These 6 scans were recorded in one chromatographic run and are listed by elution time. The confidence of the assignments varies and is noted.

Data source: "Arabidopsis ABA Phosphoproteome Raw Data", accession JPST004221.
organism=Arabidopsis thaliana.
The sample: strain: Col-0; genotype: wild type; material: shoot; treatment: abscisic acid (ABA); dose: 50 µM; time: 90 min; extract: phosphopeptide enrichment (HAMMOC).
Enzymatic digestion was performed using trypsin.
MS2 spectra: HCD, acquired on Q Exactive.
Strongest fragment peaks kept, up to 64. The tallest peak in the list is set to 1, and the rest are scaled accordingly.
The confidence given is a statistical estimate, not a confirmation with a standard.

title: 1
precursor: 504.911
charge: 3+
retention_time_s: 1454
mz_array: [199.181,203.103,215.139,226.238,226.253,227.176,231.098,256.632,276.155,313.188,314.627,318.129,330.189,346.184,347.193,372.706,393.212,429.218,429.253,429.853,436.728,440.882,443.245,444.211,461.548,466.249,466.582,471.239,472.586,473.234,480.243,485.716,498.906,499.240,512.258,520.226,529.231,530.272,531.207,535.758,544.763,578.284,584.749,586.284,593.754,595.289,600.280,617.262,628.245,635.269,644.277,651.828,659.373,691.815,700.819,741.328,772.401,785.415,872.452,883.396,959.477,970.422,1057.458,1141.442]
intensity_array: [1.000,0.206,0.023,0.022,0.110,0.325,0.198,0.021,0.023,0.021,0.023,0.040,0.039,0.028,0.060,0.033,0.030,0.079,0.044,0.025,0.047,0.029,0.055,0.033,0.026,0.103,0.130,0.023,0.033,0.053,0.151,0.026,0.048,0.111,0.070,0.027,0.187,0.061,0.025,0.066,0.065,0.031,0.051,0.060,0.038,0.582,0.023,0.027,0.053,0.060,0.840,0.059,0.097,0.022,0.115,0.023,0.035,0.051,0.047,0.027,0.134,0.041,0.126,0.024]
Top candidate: IKHETYLTT(ph)NGR (confidence 75%); IKHETYLT(ph)TNGR (confidence 15%)
The site of the modification is ambiguous.
Fragment ions for the leading candidate:
ion	m/z
p-NH3+++	499.240
y4-H3PO4	429.218
y5-H3PO4	530.272
b7++	443.245
y5	628.245
p-H2O+++	498.906
b6	772.401
y3	346.184
y5++	314.627
y6	741.328
y11-NH3++	691.815

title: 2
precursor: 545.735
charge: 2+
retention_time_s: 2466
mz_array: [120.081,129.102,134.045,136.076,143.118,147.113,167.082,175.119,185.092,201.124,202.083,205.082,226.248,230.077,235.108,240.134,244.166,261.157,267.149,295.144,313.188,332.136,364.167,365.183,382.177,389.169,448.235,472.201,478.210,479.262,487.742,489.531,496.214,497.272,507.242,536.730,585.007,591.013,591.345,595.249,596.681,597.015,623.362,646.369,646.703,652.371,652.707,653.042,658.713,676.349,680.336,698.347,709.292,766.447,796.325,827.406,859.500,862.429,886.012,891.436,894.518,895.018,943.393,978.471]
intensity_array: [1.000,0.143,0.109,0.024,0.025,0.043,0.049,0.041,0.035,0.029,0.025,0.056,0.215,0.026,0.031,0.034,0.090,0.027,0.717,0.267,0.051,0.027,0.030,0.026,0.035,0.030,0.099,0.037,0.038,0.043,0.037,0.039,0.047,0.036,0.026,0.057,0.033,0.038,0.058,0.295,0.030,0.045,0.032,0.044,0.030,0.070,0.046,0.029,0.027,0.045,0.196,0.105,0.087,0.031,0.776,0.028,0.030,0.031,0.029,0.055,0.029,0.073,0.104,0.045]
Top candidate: FFSNPSS(ph)PK (confidence 95%)
Mods: phosphorylation on S7
Theoretical neutral mass: 1089.4532 Da
Fragment ions:
ion	m/z
imm. F	120.081
y7	796.325
a2	267.149
y5	595.249
b2	295.144
y1-H2O	129.102
y7-H3PO4	698.347
y8	943.393
y2	244.166
y6	709.292
p-H2O++	536.730
y3-H3PO4	313.188
PS-H2O internal	167.082
b4	496.214
y1	147.113
b4-H2O	478.210
y8++	472.201
y5-H3PO4	497.272
PS internal	185.092
b3	382.177
FS internal	235.108
b3-H2O	364.167
SN internal	202.083

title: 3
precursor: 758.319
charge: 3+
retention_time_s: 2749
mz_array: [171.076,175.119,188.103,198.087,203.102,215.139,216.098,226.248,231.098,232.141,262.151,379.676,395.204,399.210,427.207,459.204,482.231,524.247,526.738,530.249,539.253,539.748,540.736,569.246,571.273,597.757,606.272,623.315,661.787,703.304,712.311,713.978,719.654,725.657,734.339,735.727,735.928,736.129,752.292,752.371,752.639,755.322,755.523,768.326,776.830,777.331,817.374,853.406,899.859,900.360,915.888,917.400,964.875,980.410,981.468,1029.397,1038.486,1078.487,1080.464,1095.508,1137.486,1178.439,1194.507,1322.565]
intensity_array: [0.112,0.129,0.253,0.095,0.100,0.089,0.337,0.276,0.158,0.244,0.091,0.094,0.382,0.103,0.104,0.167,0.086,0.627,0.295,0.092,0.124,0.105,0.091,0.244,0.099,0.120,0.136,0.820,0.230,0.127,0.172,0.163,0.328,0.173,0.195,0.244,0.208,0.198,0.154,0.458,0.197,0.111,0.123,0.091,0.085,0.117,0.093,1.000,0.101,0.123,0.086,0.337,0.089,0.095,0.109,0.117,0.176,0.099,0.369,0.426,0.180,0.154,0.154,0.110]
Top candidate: KPESEYGS(ph)GYGGQTEVEYGR (confidence 98%)
Mods: phosphorylation on S8
Theoretical neutral mass: 2271.9321 Da
Fragment ions:
ion	m/z
y7	853.406
y5	623.315
y4	524.247
y10	1095.508
y3	395.204
b10-H3PO4	1080.464
b9-H3PO4	917.400
b11-H3PO4++	569.246
y2	232.141
b13-H3PO4++	661.787
p-NH3+++	752.639
b6	734.339
b11-H3PO4	1137.486
y9	1038.486
p-H3PO4+++	725.657
b14-H3PO4++	712.311
b9-H3PO4++	459.204
TE internal	231.098
b12-H3PO4	1194.507
b10	1178.439
b14-H2O++	752.292
y1	175.119
y10-H2O++	539.253
b12-H3PO4++	597.757
b15-H3PO4++ isotope	777.331
b13-H3PO4	1322.565
y8	981.468
y10-NH3++	539.748
y7++	427.207
TE-CO internal	203.102
b5	571.273
y10-NH3	1078.487
b10-H3PO4++	540.736
y8-H2O++	482.231
b15-H3PO4++	776.830

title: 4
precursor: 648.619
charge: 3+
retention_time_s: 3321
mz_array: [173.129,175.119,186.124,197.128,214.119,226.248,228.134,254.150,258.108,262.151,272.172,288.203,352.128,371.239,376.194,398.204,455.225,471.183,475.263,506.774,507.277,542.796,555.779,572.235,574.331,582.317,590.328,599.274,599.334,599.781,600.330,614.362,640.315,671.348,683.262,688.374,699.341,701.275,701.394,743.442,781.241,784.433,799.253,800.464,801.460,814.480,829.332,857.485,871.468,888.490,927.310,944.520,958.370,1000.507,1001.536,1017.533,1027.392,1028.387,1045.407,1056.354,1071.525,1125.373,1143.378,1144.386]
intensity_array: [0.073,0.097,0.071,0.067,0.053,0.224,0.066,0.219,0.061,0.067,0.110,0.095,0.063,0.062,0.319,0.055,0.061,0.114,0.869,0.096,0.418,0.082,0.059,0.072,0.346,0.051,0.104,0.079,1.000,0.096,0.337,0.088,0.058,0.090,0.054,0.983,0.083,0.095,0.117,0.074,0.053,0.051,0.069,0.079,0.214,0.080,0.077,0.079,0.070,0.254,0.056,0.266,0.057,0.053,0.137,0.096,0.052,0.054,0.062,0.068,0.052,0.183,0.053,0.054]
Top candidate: GTNS(ph)ETEQESLNVVNSR (confidence 65%); GT(ph)NSETEQESLNVVNSR (confidence 25%); GTNSET(ph)EQESLNVVNSR (confidence 10%)
The site of the modification is ambiguous.
Fragment ions for the leading candidate:
ion	m/z
y6	688.374
y4	475.263
y5	574.331
y3	376.194
y8	888.490
y7	801.460
b10-H2O	1125.373
b5-H3PO4	471.183
y1	175.119
y9	1017.533
b7-H3PO4	701.275
y6-NH3	671.348
b8-H3PO4	829.332
b6-H3PO4	572.235
NV-CO internal	186.124
y8-NH3	871.468
b7	799.253
b9	1056.354
y2	262.151
LN internal	228.134
b10-H3PO4	1045.407
EQ internal	258.108
b9-H3PO4	958.370
b8	927.310
b10 isotope	1144.386
b7-H2O	781.241
b10	1143.378
y9-NH3	1000.507
NV internal	214.119
y7-NH3	784.433

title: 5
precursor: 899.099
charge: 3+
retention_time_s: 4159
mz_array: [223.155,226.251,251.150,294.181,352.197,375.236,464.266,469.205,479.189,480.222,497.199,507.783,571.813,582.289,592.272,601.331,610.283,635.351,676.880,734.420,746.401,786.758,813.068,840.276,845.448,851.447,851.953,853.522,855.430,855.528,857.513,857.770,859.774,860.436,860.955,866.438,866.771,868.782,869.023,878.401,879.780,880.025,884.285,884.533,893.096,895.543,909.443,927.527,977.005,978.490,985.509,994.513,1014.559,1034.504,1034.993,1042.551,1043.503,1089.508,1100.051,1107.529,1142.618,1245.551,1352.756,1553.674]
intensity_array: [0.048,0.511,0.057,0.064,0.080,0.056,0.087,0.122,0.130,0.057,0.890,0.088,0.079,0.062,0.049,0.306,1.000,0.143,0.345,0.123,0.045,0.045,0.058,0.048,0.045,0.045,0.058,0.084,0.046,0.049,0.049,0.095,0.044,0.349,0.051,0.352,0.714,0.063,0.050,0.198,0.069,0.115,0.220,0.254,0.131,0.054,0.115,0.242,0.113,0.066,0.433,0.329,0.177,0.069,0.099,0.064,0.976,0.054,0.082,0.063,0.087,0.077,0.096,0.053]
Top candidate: (ac)-TDTHIPGNPNSS(ph)PIQSPTKPESLR (confidence 70%); (ac)-TDTHIPGNPNS(ph)SPIQSPTKPESLR (confidence 20%)
The site of the modification is ambiguous.
Fragment ions for the leading candidate:
ion	m/z
b5	610.283
y19++	1043.503
b4	497.199
p-H3PO4+++ isotope	866.771
p-H3PO4+++	866.438
y12++	676.880
y19-H3PO4++	994.513
y5	601.331
y8	927.527
b8	878.401
y9	1014.559
p-H2O+++	893.096
b4-H2O	479.189
a4	469.205
y16++	909.443
y19-NH3++	1034.993
y12	1352.756
y9++	507.783
y8++	464.266
y10	1142.618
y20++	1100.051
THI internal	352.197
y10++	571.813
b12-H3PO4	1245.551
y19-H2O++	1034.504
a5	582.289
y22+++	813.068
PGNPN internal	480.222
HI internal	251.150
y3	375.236
b14	1553.674
b5-H2O	592.272
HI-CO internal	223.155

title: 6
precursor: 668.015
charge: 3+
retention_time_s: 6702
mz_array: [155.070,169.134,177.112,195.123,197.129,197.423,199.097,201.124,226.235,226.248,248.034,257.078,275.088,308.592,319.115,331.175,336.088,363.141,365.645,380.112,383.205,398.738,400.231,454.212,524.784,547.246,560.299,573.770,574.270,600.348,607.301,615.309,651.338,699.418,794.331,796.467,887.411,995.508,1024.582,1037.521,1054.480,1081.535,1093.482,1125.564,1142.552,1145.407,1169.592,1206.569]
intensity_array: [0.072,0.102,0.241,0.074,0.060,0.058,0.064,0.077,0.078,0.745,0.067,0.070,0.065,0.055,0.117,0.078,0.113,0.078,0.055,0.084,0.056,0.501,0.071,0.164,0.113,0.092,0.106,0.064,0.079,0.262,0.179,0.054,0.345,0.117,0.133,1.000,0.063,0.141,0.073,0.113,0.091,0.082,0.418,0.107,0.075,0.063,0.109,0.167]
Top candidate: RWS(ph)IGNLADIPVSLPGAR (confidence 90%)
Mods: phosphorylation on S3
Theoretical neutral mass: 2001.0197 Da
Fragment ions:
ion	m/z
y8	796.467
y8++	398.738
b9	1093.482
y6	600.348
b10	1206.569
b7++	454.212
b9-H3PO4	995.508
b6	794.331
y7	699.418
PV-CO internal	169.134
b9++	547.246
SL internal	201.124
y10	1024.582
y4	400.231
PV internal	197.129
y4-NH3	383.205